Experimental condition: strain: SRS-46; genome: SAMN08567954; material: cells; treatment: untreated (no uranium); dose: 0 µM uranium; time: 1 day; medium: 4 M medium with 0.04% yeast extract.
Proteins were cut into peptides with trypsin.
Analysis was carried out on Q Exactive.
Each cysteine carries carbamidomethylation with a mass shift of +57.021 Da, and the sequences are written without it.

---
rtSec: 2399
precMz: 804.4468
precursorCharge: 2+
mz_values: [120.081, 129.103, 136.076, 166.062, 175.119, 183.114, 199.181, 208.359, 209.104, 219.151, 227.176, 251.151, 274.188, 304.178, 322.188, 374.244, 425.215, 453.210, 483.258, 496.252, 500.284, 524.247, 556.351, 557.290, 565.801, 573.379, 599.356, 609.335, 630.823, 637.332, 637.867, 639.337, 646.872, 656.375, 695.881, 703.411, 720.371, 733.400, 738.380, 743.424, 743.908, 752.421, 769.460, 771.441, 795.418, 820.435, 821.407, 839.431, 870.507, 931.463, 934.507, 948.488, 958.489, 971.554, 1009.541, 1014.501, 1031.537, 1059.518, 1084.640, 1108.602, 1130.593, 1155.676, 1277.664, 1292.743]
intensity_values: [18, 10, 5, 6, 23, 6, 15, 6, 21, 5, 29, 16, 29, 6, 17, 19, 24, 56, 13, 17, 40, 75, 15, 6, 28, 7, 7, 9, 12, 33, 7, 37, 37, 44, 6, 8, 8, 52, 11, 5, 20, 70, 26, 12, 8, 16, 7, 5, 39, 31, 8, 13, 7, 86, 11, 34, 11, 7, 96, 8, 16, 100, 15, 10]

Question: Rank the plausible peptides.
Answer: SDIHALTTLGVPEVR
Est. probability: 0.99

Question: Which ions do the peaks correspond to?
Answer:
| m/z | ion |
|---|---|
| 175.119 | y1 |
| 209.104 | internal HA |
| 251.151 | internal IH |
| 274.188 | y2 |
| 322.188 | internal IHA |
| 425.215 | a4 |
| 453.210 | b4 |
| 483.258 | y4-NH3 |
| 496.252 | a5 |
| 500.284 | y4 |
| 524.247 | b5 |
| 599.356 | y5 |
| 609.335 | a6 |
| 637.332 | b6 |
| 637.867 | y12-H2O++ |
| 646.872 | y12++ |
| 656.375 | y6 |
| 703.411 | y13++ |
| 720.371 | b7-H2O |
| 738.380 | b7 |
| 769.460 | y7 |
| 839.431 | b8 |
| 870.507 | y8 |
| 934.507 | b9-H2O |
| 971.554 | y9 |
| 1009.541 | b10 |
| 1084.640 | y10 |
| 1108.602 | b11 |
| 1155.676 | y11 |
| 1292.743 | y12 |

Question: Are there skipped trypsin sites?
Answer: Count: 0.

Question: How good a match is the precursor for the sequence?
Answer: The calculated m/z comes out at 804.4412, for an error of +6.9 ppm.

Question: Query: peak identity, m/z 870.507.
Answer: m/z 870.507 corresponds to y8, i.e. the last 8 residues (TLGVPEVR), charge 1+.

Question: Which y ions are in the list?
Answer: y1, y2, y4, y5, y6, y7, y8, y9, y10, y11, y12 and y13.